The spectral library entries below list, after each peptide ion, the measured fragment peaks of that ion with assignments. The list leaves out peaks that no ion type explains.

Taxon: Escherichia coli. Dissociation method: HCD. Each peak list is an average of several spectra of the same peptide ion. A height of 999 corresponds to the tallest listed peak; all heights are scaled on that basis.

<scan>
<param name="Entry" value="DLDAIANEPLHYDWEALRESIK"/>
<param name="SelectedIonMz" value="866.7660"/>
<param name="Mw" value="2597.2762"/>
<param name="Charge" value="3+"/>
<moz>183.150 186.088 187.072 201.124 211.144 227.103 229.119 230.118 244.094 299.172 315.131 326.135 344.146 348.203 387.189 397.172 415.183 428.214 500.273 528.269 566.314 626.299 632.374 773.888 774.388 816.497 869.952 870.446 878.956 934.473 943.478 945.541 991.989 1000.500 1027.013 1027.508 1036.018 1084.052 1092.562 1119.564 1128.083 1131.619 1177.086 1185.598 1246.646 1409.709 1546.770 1756.910</moz>
<I>44 51 65 933 41 43 500 125 71 41 48 43 933 42 59 42 700 39 53 86 47 57 57 173 256 106 41 55 573 141 88 62 68 308 72 148 999 58 337 48 161 255 64 216 163 233 121 93</I>
<assignment>"int(PL-CO)" "int(AN)" "int(DA)" "a2" "int(PL)" "int(EP)" "b2" "b2 isotope" "int(NE)" "int(IAN)" "int(ANE)" "b3-H2O" "b3" "int(PLH)" "a4" "b4-H2O" "b4" "int(IANE)" "a5" "b5" "y9^2+" "int(PLHYD)" "y5" "y12^2+" "y12^2+ isotope" "y7" "y14-H2O^2+" "y14-NH3^2+" "y14^2+" "y15-H2O^2+" "y15^2+" "y8" "y16-NH3^2+" "y16^2+" "y17-H2O^2+" "y17-NH3^2+" "y17^2+" "y18-NH3^2+" "y18^2+" "y19-NH3^2+" "y19^2+" "y9" "y20-NH3^2+" "y20^2+" "y10" "y11" "y12" "y14"</assignment>
</scan>
Confidence: 0.99

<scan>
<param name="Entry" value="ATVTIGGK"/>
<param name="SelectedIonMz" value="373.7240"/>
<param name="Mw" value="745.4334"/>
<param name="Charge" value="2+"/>
<moz>129.103 130.087 145.098 147.113 155.082 173.092 186.124 204.135 228.135 243.146 244.166 254.150 261.156 302.171 329.199 355.198 457.278 475.289 556.346 574.357 657.394 675.404</moz>
<I>956 506 587 554 159 412 109 234 51 56 47 135 973 44 78 92 47 999 77 820 44 174</I>
<assignment>"y1-H2O" "y1-NH3" "a2" "y1" "b2-H2O" "b2" "y2-H2O" "y2" "int(IGG)" "y3-H2O" "a3" "b3-H2O" "y3" "int(TVT)" "y7-H2O^2+" "b4-H2O" "y5-H2O" "y5" "y6-H2O" "y6" "y7-H2O" "y7"</assignment>
</scan>
Confidence: 0.99

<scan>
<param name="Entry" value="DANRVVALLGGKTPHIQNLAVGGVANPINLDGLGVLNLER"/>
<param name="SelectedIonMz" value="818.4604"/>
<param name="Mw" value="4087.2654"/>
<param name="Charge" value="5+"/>
<moz>420.243 476.786 531.293 553.303 629.023 644.378 666.723 690.398 723.422 726.393 742.426 743.447 761.435 765.429 794.459 800.469 839.480 856.156 913.554 952.563 970.576 999.571 1035.089 1068.581 1084.630 1085.608 1141.655 1198.691 1226.690 1227.208 1283.727 1312.734</moz>
<I>102 105 250 107 150 400 186 290 226 140 113 204 539 100 302 999 292 552 120 173 547 98 196 129 261 678 210 237 105 95 116 903</I>
<assignment>"b8^2+" "b9^2+" "y4" "int(PINLD)" "b18^3+" "y5" "b19^3+" "b20^3+" "b21^3+" "b7" "b22^3+" "y6" "b23^3+" "b15^2+" "b24^3+" "y7" "b8" "b26^3+" "y8" "b9" "y9" "b19^2+" "b20^2+" "y10-NH3" "b21^2+" "y10" "b23^2+" "y11" "b25^2+" "b25^2+ isotope" "b26^2+" "y12"</assignment>
</scan>
Confidence: 0.99

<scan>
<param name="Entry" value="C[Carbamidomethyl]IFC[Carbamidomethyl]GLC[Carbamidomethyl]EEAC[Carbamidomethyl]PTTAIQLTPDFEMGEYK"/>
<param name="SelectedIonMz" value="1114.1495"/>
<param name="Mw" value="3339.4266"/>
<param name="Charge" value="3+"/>
<moz>120.081 133.043 147.113 171.113 213.087 246.128 274.122 310.177 313.187 325.187 343.198 360.156 371.193 419.124 421.189 456.282 484.277 489.199 496.241 558.240 581.221 612.336 627.281 638.243 723.333 751.327 756.323 903.393 911.358 1018.419 1040.399 1097.461 1169.443 1216.520 1240.480 1329.605 1382.500 1400.512 1439.654 1440.640 1457.663 1570.749</moz>
<I>109 280 97 113 112 547 475 268 88 99 150 79 251 120 238 90 143 203 322 121 130 197 381 146 154 371 163 366 160 143 149 84 198 999 323 530 86 548 88 354 253 171</I>
<assignment>"imm. F" "a1" "y1" "int(GL)" "int(PD)" "a2" "b2" "y2" "int(AIQ)" "int(QLT-H2O)" "int(QLT)" "int(PDF)" "int(PTTA)" "int(C[Carbamidomethyl]EE)" "b3" "int(IQLT)" "int(PTTAI)" "int(PDFE)" "y4" "y9^2+" "b4" "int(PTTAIQ)" "y5" "b5" "a6" "b6" "y6" "y7" "b7" "y8" "b8" "y9-H2O" "b9" "y10" "b10" "y11" "b11-H2O" "b11" "y12-H2O" "y12-NH3" "y12" "y13"</assignment>
</scan>
Confidence: 0.99